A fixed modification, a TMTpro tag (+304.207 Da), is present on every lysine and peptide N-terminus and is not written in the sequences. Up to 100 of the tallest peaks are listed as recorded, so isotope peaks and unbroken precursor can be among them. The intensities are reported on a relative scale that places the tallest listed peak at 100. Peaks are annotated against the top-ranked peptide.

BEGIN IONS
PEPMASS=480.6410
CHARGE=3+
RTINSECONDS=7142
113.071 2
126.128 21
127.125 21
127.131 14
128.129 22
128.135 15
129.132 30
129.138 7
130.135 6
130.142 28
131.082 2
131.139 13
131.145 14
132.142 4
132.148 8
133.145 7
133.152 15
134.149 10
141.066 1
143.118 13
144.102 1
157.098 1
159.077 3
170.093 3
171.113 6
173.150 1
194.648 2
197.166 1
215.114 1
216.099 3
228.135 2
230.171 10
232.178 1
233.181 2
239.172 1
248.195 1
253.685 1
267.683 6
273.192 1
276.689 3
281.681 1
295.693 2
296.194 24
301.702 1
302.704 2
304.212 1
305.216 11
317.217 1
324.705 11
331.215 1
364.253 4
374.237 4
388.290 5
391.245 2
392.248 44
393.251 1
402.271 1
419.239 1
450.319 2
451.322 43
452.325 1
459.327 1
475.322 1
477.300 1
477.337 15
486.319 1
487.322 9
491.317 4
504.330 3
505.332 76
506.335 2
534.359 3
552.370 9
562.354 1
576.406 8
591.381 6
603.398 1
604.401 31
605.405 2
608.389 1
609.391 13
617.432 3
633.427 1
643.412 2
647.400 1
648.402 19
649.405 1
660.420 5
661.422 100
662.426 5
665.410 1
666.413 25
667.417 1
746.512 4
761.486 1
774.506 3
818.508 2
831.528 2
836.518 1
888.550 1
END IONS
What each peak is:
mz,ion
451.322,y1
552.370,y2
276.689,y2++
609.391,y3
666.413,y4
836.518,y6
392.248,b1
505.332,b2
604.401,b3
661.422,b4
774.506,b5
831.528,b6
888.550,b7
534.359,y2-H2O
267.683,y2-H2O++
591.381,y3-H2O
296.194,y3-H2O++
648.402,y4-H2O
324.705,y4-H2O++
761.486,y5-H2O
818.508,y6-H2O
487.322,b2-H2O
643.412,b4-H2O
364.253,a1
477.337,a2
576.406,a3
633.427,a4
746.512,a5
131.082,internal GT-CO
141.066,internal GT-H2O
143.118,internal GL-CO
157.098,internal VG
159.077,internal GT
171.113,internal GL
216.099,internal GGT
228.135,internal GLG
305.216,tag ion
126.128,reporter
127.125,reporter
127.131,reporter
128.129,reporter
128.135,reporter
129.132,reporter
129.138,reporter
130.135,reporter
130.142,reporter
131.139,reporter
131.145,reporter
132.142,reporter
132.148,reporter
133.145,reporter
133.152,reporter
134.149,reporter
393.251,b1 13C
452.325,y1 13C
506.335,b2 13C
605.405,b3 13C
649.405,y4-H2O 13C
662.426,b4 13C
667.417,y4 13C
First choice: SLVGLGGTK
Certainty: firm, 99%
Modified residues: only the fixed ones; Molecular formula: C52[13C]14H116N12[15N]4O18; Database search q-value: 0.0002; Source protein: Keratin, type II cytoskeletal 2 epidermal (KRT2, P35908); Residues: 62-70; Measured neutral mass: 1438.901 Da; Residues whose order the peaks leave open: none

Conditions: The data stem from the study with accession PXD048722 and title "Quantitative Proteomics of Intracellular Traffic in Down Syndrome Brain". The sample derives from Mus musculus. Sample conditions: strain: Ts65Dn x B6C3F1 offspring; material: cerebral cortex synaptic fraction; extract: Triton-insoluble synaptic fraction. Digestion: trypsin. Mass spectrometer: Orbitrap Fusion.